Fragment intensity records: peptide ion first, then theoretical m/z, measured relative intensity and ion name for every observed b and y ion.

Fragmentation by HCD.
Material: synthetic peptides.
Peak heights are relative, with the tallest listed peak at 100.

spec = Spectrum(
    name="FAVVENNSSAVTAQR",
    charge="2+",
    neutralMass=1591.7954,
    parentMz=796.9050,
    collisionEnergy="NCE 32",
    mz=[175.119,219.113,303.178,318.181,374.215,417.250,475.262,524.263,546.292,574.331,638.318,645.368,660.335,687.852,732.400,774.378,819.432,933.475,1047.518,1176.560,1275.629,1374.697],
    i=[12,100,9,78,17,9,47,1,4,20,3,19,2,1,33,1,39,32,63,88,44,7],
    ann=["y1","b2","y2","b3","y3","b4","y4","y10²⁺","b5","y5","y12²⁺","y6","b6","y13²⁺","y7","b7","y8","y9","y10","y11","y12","y13"]
)

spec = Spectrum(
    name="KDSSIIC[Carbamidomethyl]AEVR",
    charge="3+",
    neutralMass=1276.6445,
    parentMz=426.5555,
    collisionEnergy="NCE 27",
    mz=[175.119,237.637,244.129,274.187,317.652,322.684,331.161,374.195,403.230,418.193,474.267,531.277,634.298,644.361,747.382,804.392],
    i=[8,2,10,25,15,1,3,5,19,9,57,70,100,20,8,1],
    ann=["y1","y4²⁺","b2","y2","y5²⁺","b6²⁺","b3","y6²⁺","y3","b4","y4","b5","y5","b6","y6","b7"]
)

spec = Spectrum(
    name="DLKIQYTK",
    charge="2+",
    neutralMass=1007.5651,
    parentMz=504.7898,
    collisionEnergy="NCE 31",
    mz=[147.113,229.118,248.160,357.213,390.734,411.224,431.737,447.276,470.297,539.282,652.366,761.419,780.461],
    i=[100,13,74,8,75,23,2,68,12,24,79,8,49],
    ann=["y1","b2","y2","b3","y6²⁺","y3","b7²⁺","y7²⁺","b4","y4","y5","b6","y6"]
)